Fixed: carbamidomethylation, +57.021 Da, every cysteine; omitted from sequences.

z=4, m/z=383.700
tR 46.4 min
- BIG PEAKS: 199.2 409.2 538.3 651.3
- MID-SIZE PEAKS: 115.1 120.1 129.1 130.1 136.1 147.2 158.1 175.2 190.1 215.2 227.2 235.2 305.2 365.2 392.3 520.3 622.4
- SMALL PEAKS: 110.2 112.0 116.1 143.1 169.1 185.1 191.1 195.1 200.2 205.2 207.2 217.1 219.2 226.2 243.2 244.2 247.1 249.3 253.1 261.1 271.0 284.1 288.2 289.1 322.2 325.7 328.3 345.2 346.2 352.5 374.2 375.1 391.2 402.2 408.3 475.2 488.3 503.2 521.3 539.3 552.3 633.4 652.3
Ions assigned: 175.2 = y1; 651.3 = y5; 120.1 = imm(F); 652.3 = y5 iso1
Interpretation: LNVETNLPEAFER
Chance of being right: 80%

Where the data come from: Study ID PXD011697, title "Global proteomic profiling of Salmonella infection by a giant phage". Sample source (organism): Salmonella phage SPN3US. The sample: material: cells; medium: M9CA medium with glucose. Protease: trypsin. These spectra were measured on Orbitrap Fusion Lumos. Low-resolution MS/MS; allow 0.5 m/z on fragment masses.